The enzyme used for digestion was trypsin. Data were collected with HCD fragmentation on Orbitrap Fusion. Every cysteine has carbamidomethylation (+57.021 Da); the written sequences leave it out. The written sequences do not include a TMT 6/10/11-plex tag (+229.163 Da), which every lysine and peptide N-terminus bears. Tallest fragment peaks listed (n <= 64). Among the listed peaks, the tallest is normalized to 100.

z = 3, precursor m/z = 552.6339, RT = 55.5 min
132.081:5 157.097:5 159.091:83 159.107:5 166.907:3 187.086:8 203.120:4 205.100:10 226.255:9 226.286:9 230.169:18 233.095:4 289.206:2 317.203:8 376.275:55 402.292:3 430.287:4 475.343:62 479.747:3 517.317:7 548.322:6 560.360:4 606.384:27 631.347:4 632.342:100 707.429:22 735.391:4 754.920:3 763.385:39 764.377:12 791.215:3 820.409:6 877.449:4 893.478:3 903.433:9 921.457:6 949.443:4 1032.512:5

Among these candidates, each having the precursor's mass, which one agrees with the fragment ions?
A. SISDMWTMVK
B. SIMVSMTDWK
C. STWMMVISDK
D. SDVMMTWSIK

Which one? A, SISDMWTMVK. Matched b and y ions per candidate: 9 for A, 3 for B, 2 for C and 2 for D.

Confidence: 99%
Ions assigned: 632.342 is b4; 159.091 is imm W; 475.343 is y2; 376.275 is y1; 763.385 is b5; 606.384 is y3; 707.429 is y4; 230.169 is cleaved tag; 205.100 is int(TM-28); 317.203 is b1; 517.317 is b3; 233.095 is int(TM); 735.391 is a5; 430.287 is b2; 402.292 is a2; 289.206 is a1